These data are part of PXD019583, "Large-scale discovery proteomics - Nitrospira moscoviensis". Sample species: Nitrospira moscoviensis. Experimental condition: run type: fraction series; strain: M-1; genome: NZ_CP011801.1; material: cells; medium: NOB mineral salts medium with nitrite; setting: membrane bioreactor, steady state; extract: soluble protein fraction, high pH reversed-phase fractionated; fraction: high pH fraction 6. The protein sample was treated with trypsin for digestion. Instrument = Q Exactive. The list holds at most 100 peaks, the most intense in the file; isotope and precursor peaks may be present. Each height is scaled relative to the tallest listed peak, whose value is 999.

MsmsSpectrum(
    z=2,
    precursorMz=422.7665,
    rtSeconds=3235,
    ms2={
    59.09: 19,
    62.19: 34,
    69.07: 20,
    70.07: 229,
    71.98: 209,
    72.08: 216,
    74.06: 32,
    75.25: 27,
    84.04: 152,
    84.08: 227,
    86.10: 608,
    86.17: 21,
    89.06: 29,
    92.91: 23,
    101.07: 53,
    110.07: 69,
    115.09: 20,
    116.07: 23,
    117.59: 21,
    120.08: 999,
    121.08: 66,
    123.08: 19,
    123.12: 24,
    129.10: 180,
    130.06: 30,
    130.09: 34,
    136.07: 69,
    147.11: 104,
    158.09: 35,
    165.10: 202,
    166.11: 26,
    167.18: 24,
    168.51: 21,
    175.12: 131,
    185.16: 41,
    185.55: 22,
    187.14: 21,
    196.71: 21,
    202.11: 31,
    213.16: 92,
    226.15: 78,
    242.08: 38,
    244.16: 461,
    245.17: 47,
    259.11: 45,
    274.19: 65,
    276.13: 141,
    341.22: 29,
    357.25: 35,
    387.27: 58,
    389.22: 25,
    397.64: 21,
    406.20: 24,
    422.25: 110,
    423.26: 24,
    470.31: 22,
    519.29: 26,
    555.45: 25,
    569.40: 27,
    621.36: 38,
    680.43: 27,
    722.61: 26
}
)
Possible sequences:
  FQIVIPK	near certain, 99%
Modifications: none; Calculated monoisotopic mass: 843.5218 Da; Precursor mass error: -4.0 ppm; Matched intensity: 70%; Bonds covered: 5 of 6; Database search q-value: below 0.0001; From protein: Transcriptional regulator, AbrB family (NITMOv2_4304, A0A0K2GIC0); Protein positions: 10-16; Precursor neutral mass: 843.518 Da
Labelled peaks:
70.07,immonium P
72.08,immonium V
84.04,immonium Q-NH3
84.08,immonium K-NH3
86.10,immonium L/I
101.07,immonium Q
120.08,immonium F
121.08,immonium F 13C
129.10,y1-H2O
130.09,y1-NH3
147.11,y1
185.16,internal IV-CO
213.16,internal IV
226.15,y2-H2O
244.16,y2
245.17,y2 13C
259.11,b2-NH3
276.13,b2
341.22,internal QIV
357.25,y3
389.22,b3
569.40,y5
680.43,y6-NH3